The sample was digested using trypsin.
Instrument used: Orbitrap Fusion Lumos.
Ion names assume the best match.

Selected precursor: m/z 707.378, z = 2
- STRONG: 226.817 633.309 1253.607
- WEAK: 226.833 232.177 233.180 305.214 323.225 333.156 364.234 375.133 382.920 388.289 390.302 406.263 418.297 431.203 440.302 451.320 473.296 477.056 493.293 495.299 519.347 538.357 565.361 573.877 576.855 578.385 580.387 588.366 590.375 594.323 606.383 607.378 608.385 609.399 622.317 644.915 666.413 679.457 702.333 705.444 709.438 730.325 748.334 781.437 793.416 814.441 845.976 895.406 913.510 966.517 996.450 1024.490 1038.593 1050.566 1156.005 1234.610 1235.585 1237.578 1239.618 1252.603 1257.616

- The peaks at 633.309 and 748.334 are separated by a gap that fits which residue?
  The observed gap, 115.025, agrees with the residue mass of asparagine (N) with deamidation, 115.027.

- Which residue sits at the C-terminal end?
  Arginine (R).

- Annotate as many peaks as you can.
  305.214 -> whole tag, 390.302 -> a1, 418.297 -> b1, 431.203 -> y3-NH3, 519.347 -> b2, 633.309 -> y5, 666.413 -> b3, 730.325 -> y6-H2O, 748.334 -> y6, 781.437 -> b4, 895.406 -> y7, 966.517 -> b6, 996.450 -> y8, 1239.618 -> b8

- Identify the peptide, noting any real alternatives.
  (+304.21)-LTFN(+0.98)GQWSR [0.99]

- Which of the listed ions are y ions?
  y5, y6, y7 and y8.

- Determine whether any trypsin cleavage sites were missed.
  It has none.

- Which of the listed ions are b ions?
  b1, b2, b3, b4, b6 and b8.